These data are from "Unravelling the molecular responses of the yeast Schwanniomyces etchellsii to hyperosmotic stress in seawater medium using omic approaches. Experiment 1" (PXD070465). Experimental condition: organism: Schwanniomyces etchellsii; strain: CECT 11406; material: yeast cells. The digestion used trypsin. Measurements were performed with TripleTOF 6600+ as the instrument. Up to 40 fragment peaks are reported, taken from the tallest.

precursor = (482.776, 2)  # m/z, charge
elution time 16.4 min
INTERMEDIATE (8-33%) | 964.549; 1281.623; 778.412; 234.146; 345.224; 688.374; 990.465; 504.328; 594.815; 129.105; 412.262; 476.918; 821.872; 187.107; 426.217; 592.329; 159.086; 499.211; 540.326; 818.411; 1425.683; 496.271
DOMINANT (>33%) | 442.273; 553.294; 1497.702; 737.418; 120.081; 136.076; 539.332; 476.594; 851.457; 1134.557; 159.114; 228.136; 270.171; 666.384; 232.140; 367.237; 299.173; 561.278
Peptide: LNALGYVSK
Posterior probability: 0.99
Backbone bonds with an ion: 6 of 8; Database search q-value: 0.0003
Peaks accounted for:
* 553.29 = y5
* 737.42 = y7
* 136.08 = Imm-Y
* 851.46 = y8
* 228.14 = b2
* 666.38 = y6
* 299.17 = b3
* 964.55 = precursor
* 234.15 = y2
* 412.26 = b4
* 496.27 = y4